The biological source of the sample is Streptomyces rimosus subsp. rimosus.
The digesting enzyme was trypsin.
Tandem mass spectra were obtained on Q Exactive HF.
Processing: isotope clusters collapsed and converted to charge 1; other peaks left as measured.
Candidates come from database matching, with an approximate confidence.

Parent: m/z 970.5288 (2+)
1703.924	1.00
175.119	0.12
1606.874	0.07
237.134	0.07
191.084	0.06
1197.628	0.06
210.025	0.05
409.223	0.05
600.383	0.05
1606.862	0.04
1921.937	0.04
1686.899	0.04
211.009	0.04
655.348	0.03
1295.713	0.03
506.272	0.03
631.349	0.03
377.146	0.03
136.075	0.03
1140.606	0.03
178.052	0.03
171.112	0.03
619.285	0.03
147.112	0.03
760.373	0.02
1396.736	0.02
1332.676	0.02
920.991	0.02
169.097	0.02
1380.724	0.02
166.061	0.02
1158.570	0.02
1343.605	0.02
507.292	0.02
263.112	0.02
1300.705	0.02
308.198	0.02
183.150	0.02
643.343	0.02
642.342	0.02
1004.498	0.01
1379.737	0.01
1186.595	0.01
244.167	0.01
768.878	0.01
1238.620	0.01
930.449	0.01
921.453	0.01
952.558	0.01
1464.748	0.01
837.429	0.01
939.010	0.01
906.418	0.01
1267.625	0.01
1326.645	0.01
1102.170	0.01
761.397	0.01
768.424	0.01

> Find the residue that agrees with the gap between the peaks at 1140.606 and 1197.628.
Delta = 57.022; match: glycine (G) (residue mass 57.021).

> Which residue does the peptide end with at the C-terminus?
The residue is arginine (R).

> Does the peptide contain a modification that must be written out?
The answer is no.

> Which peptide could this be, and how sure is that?
VHPPLAQGPALVHVDAYR
Reliability: 99%

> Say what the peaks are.
y16: 1703.924
y1: 175.119
y15: 1606.874
b2: 237.134
y11: 1197.628
y3: 409.223
y16-NH3: 1686.899
immonium Y: 136.075
y10: 1140.606
y6: 760.373
y13: 1396.736
y17++: 920.991
internal-PA: 169.097
internal-PPLAQ: 507.292
b13-NH3: 1300.705
internal-PPL: 308.198

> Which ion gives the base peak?
m/z 1703.924 is y16: the last 16 residues (PPLAQGPALVHVDAYR), charge 1+.

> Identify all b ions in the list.
b2.

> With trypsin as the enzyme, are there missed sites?
It has none.

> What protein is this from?
tRNA threonylcarbamoyladenosine biosynthesis protein TsaE (tsaE, A0ABY3Z487), residues 72 to 89.